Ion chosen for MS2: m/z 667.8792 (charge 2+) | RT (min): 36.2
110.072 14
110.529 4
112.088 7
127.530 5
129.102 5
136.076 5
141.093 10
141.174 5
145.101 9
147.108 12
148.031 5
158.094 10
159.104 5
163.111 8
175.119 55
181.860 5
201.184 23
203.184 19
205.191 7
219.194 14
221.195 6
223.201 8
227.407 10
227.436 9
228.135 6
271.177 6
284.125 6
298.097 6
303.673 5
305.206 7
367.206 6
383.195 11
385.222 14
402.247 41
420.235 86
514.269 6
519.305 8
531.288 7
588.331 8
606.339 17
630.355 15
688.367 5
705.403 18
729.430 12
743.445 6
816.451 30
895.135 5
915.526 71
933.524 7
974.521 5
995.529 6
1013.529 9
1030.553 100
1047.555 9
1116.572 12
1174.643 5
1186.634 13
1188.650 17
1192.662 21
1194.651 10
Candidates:
* [iTRAQ8plex]-DVSVVEGGLR | firm
Calculated monoisotopic mass: 1333.7508 Da | Error: -5.2 ppm | Matched intensity: 50% | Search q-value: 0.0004 | Taxon: Capra hircus | Residues the ladder does not order: none
Marked peaks: immonium R-NH3 at 112.088 | y1-NH3 at 158.094 | y1 at 175.119 | internal GGL at 228.135 | y2-NH3 at 271.177 | y4-NH3 at 385.222 | y4 at 402.247 | b1 at 420.235 | y5-NH3 at 514.269 | b2 at 519.305 | y5 at 531.288 | b3-H2O at 588.331 | b3 at 606.339 | y6 at 630.355 | b4 at 705.403 | y7 at 729.430 | y8 at 816.451 | y9 at 915.526 | b6 at 933.524 | b8 at 1047.555

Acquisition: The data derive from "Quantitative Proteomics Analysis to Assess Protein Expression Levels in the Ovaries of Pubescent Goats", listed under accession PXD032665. The origin of the sample is Capra hircus. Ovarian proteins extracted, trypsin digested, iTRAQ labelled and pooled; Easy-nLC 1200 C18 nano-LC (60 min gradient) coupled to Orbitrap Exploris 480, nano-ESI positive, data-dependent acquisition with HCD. Recorded for this sample: strain: Anhui white goat; material: ovary; itraq mix: prepubertal and pubertal ovaries. The protein sample was treated with trypsin for digestion.